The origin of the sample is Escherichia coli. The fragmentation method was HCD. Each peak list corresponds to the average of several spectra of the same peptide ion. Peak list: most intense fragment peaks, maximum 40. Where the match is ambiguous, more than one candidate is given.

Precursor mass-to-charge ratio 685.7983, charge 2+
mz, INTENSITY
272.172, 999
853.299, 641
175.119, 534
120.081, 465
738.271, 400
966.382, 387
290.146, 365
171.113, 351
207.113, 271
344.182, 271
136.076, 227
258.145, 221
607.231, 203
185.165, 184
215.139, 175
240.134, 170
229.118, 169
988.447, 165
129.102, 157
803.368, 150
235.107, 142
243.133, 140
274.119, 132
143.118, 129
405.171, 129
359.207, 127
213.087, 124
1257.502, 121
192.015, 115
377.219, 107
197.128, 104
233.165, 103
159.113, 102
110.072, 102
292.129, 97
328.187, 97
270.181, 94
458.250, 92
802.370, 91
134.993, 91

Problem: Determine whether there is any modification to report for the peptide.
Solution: No modification to report.

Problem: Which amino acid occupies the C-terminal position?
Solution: R, arginine.

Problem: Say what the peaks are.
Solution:
y(1) +R	175.119
y(2) +D	290.146
y(3) +D	405.171
y(5) +SD	607.231
y(6) +M	738.271
y(7) +D	853.299
y(8) +L	966.382
y(11) +GSF	1257.502
b(2) +LG	171.113
b(3) +S	258.145
b(3)-H2O	240.134
a(2)	143.118
int SF-CO	207.113
int LD	229.118
int SF	235.107
int GSF-H2O	274.119
int GSF	292.129
imm F	120.081

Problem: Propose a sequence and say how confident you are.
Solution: LGSFLDMSDDDR [99%]